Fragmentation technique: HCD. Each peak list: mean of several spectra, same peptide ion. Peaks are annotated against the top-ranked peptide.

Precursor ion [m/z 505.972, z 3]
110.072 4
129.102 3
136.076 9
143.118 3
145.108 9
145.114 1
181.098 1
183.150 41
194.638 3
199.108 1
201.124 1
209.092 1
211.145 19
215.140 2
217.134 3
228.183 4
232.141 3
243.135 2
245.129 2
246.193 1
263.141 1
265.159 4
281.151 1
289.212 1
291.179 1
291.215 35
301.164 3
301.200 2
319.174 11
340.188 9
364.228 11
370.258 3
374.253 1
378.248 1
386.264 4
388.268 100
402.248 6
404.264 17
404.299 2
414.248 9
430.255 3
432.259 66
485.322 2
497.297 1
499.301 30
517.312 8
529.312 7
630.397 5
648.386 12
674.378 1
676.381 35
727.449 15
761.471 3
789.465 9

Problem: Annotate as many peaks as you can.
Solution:
291.215: y1 +K[+144.1021]
388.268: y2 +P
194.638: y2++
517.312: y3 +E
630.397: y4 +I
727.449: y5 +P
364.228: y5++
232.141: b1 +[+144.1021]-S
319.174: b2 +S
432.259: b3 +L
529.312: b4 +P
676.381: b5 +F
789.465: b6 +L
370.258: y2-H2O
499.301: y3-H2O
301.164: b2-H2O
414.248: b3-H2O
291.179: a2
404.264: a3
648.386: a5
761.471: a6
183.150: LP-CO internal
201.124: SL internal
211.145: LP internal
215.140: IE-CO internal
217.134: PF-CO internal
243.135: IE internal
245.129: PF internal
340.188: PIE internal
145.108: intact tag

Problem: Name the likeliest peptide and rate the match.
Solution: [+144.1021]-SSLPFLPIEPK[+144.1021]
Est. probability: 99%

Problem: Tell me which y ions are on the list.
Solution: y1, y2, y3, y4 and y5.

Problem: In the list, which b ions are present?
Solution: b1, b2, b3, b4, b5 and b6.

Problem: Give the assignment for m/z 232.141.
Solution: For m/z 232.141, the assignment is b1: the first residue (S), charge 1+.